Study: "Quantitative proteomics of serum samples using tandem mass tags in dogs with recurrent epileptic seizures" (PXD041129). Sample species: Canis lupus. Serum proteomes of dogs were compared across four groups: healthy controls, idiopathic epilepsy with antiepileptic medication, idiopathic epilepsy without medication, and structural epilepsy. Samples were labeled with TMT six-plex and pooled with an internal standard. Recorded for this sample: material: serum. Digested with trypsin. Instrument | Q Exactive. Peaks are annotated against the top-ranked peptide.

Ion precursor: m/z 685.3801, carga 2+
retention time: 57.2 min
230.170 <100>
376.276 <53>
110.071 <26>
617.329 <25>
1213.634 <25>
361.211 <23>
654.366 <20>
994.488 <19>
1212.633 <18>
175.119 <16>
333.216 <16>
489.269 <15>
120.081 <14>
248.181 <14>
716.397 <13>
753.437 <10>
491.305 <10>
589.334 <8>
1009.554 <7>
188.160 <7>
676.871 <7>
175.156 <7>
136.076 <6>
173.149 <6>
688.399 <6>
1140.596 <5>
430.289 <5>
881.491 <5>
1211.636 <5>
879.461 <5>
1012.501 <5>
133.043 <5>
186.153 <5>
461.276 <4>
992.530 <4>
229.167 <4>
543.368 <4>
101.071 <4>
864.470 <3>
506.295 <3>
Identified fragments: 101.071 -> Imm-Q, 136.076 -> Imm-Y, 230.170 -> cleaved tag, 333.216 -> a1, 361.211 -> b1, 376.276 -> y1, 461.276 -> a2, 489.269 -> b2, 491.305 -> y2, 589.334 -> a3, 617.329 -> b3, 654.366 -> y3, 676.871 -> parent-NH3 2+, 688.399 -> a4, 716.397 -> b4, 753.437 -> y4, 864.470 -> y5-NH3, 879.461 -> b5, 881.491 -> y5, 992.530 -> y6-NH3, 994.488 -> b6, 1009.554 -> y6
Ranking:
#1 (tmt)-MQQVYDK(tmt)	99%
Mods: a TMT 6/10/11-plex tag on the N-terminus and a TMT 6/10/11-plex tag on K7
Precursor mass error: -1.5 ppm
Matched intensity: 68%
Source protein: Complement C3 (C3, A0A8C0NYP3)
Neutral mass: 1368.746 Da